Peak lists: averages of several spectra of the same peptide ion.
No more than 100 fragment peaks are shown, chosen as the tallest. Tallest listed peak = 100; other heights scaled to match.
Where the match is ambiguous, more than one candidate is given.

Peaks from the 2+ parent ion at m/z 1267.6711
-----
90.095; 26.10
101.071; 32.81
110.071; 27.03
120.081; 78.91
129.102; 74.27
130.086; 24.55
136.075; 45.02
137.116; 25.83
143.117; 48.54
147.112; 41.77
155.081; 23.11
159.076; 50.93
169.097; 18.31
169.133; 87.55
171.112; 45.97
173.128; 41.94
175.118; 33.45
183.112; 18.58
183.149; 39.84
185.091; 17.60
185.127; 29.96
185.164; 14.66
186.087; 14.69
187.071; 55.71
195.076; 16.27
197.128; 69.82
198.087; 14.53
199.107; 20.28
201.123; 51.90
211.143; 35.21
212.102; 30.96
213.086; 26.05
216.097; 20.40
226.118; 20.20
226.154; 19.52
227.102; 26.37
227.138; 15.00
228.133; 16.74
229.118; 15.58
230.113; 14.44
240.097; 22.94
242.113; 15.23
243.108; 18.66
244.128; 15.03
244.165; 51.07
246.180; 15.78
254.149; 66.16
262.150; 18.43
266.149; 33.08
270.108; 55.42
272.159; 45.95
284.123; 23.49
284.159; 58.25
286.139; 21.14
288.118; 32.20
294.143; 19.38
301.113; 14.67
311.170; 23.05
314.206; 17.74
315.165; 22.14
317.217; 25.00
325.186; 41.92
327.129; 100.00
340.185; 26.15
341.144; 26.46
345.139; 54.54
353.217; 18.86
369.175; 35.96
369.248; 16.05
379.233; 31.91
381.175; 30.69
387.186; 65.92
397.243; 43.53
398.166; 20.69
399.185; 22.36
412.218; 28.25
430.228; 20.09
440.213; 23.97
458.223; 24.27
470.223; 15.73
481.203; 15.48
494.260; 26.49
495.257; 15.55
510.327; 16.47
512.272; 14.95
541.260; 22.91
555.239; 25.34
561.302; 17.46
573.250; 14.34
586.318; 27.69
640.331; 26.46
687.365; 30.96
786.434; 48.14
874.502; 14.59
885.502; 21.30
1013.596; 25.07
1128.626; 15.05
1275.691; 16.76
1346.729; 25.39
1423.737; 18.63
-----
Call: GITVN(deam)PVQSTITEETFQTLLVSR
Posterior probability: 60%
Fragment annotation: imm Q at 101.071; imm F at 120.081; a2 at 143.117; b2 at 171.112; y1 at 175.118; a3 at 244.165; b3-18 at 254.149; y2 at 262.150; b3 at 272.159; b4-18 at 353.217; y12 at 1423.737

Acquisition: Sample from Escherichia coli. The technique used to fragment the peptides was HCD.